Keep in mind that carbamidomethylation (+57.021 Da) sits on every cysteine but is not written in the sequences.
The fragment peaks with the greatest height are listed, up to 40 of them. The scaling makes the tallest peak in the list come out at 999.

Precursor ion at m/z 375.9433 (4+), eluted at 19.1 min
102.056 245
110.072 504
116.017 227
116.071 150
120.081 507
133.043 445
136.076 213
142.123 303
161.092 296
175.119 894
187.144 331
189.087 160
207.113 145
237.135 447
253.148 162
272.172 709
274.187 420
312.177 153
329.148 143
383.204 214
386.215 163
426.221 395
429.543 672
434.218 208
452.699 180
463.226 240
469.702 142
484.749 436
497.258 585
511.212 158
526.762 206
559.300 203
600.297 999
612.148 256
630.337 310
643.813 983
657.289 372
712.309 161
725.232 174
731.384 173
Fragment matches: {"immonium H": 110.07, "immonium F": 120.08, "immonium C(cam)": 133.04, "internal TS-CO": 161.09, "y1+": 175.12, "a2+": 187.14, "internal TS": 189.09, "y2+": 312.18, "y5++": 329.15, "y3+": 426.22, "y11+++": 429.54, "y12+++": 463.23, "y4+": 497.26, "y9++": 526.76, "y10++": 600.30, "y11++": 643.81, "y5+": 657.29}
Shortlist:
  LTSFRPAACANHR - 99%
Mods: only the fixed ones | Calculated mass: 1499.7416 Da | Cleavages seen: 9 of 12 | Precursor neutral mass: 1499.744 Da | Order taken from the database: R5-A8

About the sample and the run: Organism of origin: Homo sapiens. Sample details: strain: U2OS; material: cells; method: Q Exactive HF. Protease for the digest: trypsin. Which fragmentation method? HCD.